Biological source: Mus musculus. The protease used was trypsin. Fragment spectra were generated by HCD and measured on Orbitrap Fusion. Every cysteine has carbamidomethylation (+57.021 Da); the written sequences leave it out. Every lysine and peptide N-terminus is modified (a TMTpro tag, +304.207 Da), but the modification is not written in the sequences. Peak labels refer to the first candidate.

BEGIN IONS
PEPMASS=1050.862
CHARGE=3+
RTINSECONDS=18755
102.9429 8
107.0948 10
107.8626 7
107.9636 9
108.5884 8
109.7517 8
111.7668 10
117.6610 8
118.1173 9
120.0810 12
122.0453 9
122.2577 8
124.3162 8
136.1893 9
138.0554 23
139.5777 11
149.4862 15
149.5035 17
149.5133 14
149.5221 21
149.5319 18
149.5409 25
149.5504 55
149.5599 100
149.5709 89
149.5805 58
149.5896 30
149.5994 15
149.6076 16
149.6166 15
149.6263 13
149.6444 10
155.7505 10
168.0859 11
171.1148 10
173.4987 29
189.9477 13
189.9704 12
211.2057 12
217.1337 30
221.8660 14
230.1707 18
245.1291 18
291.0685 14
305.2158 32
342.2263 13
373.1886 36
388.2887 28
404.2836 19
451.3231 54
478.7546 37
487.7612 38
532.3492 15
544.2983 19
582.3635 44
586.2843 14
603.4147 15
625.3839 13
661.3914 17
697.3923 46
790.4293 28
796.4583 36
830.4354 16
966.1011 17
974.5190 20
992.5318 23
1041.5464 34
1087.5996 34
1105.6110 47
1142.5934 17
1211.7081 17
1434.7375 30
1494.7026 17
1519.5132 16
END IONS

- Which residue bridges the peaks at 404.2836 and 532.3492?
  The separation is 128.0656, consistent with glutamine (Q) at residue mass 128.0586.

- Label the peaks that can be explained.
  451.32 -> y1 +K, 582.36 -> y2 +M, 697.39 -> y3 +D, 796.46 -> y4 +V, 1041.55 -> y7 +GGM, 1142.59 -> y8 +T, 404.28 -> b1 +V, 532.35 -> b2 +Q, 661.39 -> b3 +E, 790.43 -> b4 +E, 992.53 -> b6 +TT, 1105.61 -> b7 +L, 1434.74 -> b10 +VDD, 974.52 -> b6-H2O, 1087.60 -> b7-H2O, 373.19 -> int(PFQ), 120.08 -> immonium F, 305.22 -> intact tag

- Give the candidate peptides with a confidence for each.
    VQEETTLVDDPFQMATGGMVDMK	firm

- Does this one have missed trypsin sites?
  There are none.

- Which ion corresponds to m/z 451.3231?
  m/z 451.3231 is identified as y1, representing the last residue (K), charge 1+.

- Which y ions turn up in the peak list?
  y1, y2, y3, y4, y7 and y8.

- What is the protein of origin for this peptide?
  Splicing factor C9orf78 homolog (Q3TQI7), residues 58 to 80.